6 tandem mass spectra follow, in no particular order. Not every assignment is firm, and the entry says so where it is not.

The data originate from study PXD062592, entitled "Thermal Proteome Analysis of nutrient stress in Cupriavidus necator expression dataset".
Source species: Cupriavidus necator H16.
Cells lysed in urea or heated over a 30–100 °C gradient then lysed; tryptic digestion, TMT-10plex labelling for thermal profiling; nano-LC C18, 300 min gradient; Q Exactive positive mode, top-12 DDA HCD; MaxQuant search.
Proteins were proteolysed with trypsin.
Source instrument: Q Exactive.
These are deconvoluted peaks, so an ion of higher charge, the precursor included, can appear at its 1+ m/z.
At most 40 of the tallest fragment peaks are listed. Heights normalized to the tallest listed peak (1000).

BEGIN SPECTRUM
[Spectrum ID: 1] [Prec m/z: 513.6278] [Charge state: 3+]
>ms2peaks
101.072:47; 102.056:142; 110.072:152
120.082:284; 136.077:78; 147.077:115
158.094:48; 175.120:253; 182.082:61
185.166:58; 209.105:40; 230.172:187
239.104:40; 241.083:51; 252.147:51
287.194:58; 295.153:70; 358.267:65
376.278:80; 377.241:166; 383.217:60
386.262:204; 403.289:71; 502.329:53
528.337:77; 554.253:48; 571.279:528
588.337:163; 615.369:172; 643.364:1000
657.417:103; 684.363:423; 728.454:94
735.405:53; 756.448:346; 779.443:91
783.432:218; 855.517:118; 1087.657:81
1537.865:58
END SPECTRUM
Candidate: [TMT6plex]-GVQEIVIGMAHR (very high)
Modified residues: a TMT 6/10/11-plex tag on the N-terminus | Chemical formula: C64[13C]4H116N19[15N]O18S | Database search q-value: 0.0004
Annotation: y1 at 175.12, y3 at 383.22, y5 at 571.28, y6 at 684.36, y7 at 783.43, b1 at 287.19, b2 at 386.26, b4 at 643.36, b5 at 756.45, b6 at 855.52, y1-17 at 158.09, y2-17 at 295.15, y5-17 at 554.25, a2 at 358.27, a4 at 615.37, a5 at 728.45, internal AH at 209.11, immonium Q at 101.07, immonium E at 102.06, immonium H at 110.07, cleaved tag at 230.17

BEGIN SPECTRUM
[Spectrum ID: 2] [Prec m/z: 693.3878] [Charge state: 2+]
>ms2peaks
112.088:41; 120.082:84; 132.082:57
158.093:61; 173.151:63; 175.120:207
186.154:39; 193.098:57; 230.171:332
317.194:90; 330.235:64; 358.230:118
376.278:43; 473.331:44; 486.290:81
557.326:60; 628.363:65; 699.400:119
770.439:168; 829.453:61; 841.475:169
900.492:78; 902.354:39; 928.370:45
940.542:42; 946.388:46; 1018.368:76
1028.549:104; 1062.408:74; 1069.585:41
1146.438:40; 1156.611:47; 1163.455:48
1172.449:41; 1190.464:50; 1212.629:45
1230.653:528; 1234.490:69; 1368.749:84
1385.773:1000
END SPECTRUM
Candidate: [TMT6plex]-QQAAAAAVEAAR (very high)
Modified residues: a TMT 6/10/11-plex tag on the N-terminus | Chemical formula: C55[13C]4H101N18[15N]O19 | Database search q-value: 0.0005
Annotation: y1 at 175.12, y3 at 317.19, y9 at 829.45, y10 at 900.49, y11 at 1028.55, b1 at 358.23, b2 at 486.29, b3 at 557.33, b4 at 628.36, b5 at 699.40, b6 at 770.44, b7 at 841.48, b8 at 940.54, b9 at 1069.59, y1-17 at 158.09, a1 at 330.24, parent at 1385.77, immonium R-17 at 112.09, cleaved tag at 230.17

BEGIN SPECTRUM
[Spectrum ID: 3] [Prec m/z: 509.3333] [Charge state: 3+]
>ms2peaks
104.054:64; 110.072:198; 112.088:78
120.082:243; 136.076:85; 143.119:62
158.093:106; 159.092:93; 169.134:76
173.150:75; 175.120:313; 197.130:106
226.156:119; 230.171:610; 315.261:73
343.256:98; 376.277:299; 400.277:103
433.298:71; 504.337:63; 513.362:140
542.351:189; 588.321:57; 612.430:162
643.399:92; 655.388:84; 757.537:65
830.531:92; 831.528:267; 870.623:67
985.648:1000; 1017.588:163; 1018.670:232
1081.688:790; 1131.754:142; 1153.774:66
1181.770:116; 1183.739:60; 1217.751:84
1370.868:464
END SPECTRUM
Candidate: [TMT6plex]-IGK[TMT6plex]LDPVIGR (very high)
Modified residues: a TMT 6/10/11-plex tag on the N-terminus and a TMT 6/10/11-plex tag on K3 | Chemical formula: C64[13C]8H126N16[15N]2O17 | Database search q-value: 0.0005
Annotation: y1 at 175.12, y9 at 1183.74, b1 at 343.26, b2 at 400.28, b3 at 757.54, b4 at 870.62, b5 at 985.65, b7 at 1181.77, y1-17 at 158.09, a1 at 315.26, a7 at 1153.77, internal GK[TMT6plex]LD at 643.40, immonium R-17 at 112.09, cleaved tag at 230.17

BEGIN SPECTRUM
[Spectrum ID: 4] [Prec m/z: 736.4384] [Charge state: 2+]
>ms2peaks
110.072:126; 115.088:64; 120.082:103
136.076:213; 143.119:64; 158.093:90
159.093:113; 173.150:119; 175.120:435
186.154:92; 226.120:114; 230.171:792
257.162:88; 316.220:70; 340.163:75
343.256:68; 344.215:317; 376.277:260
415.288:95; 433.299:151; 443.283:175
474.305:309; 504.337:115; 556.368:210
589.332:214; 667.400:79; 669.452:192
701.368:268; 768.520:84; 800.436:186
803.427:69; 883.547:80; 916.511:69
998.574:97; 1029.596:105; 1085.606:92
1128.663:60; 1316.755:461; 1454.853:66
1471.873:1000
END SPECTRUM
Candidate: [TMT6plex]-NVLIVDDSIVR (very high)
Modified residues: a TMT 6/10/11-plex tag on the N-terminus | Chemical formula: C62[13C]4H115N16[15N]O20 | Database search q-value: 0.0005
Annotation: y1 at 175.12, y4 at 474.31, y5 at 589.33, y7 at 803.43, y8 at 916.51, y9 at 1029.60, y10 at 1128.66, b1 at 344.22, b2 at 443.28, b3 at 556.37, b4 at 669.45, b5 at 768.52, b6 at 883.55, b7 at 998.57, b8 at 1085.61, y1-17 at 158.09, y2-17 at 257.16, a1 at 316.22, a2 at 415.29, parent at 1471.87, cleaved tag at 230.17

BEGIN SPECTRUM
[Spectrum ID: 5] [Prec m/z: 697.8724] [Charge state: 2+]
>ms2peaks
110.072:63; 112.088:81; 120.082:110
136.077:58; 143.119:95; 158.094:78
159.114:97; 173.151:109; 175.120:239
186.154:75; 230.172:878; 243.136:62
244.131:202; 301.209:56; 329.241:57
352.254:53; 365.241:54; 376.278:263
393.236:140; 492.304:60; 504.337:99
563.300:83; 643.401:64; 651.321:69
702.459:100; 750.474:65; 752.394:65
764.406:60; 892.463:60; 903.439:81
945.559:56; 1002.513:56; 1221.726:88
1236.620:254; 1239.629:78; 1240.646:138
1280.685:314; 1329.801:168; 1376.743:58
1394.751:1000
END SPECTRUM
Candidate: [TMT6plex]-YEELQVTAGR (moderate)
Annotation: y1 at 175.12, y9 at 1002.51, b1 at 393.24, b3 at 651.32, b4 at 764.41, b5 at 892.46, y1-17 at 158.09, a1 at 365.24, parent at 1394.75, immonium R-17 at 112.09, immonium Y at 136.08, cleaved tag at 230.17

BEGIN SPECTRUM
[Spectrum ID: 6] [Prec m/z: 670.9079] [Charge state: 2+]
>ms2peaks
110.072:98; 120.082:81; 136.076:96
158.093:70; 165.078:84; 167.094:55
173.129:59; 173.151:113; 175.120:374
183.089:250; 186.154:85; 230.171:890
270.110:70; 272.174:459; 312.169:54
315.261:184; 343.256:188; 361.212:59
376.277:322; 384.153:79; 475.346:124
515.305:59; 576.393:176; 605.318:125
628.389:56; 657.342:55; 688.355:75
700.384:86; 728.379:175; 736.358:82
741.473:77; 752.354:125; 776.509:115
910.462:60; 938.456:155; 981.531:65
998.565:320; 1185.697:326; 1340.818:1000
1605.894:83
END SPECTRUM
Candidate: [TMT6plex]-GVEILVATPGR (moderate)
Annotation: y1 at 175.12, b3 at 515.31, b4 at 628.39, b5 at 741.47, y1-17 at 158.09, y3-17 at 312.17, parent at 1340.82, cleaved tag at 230.17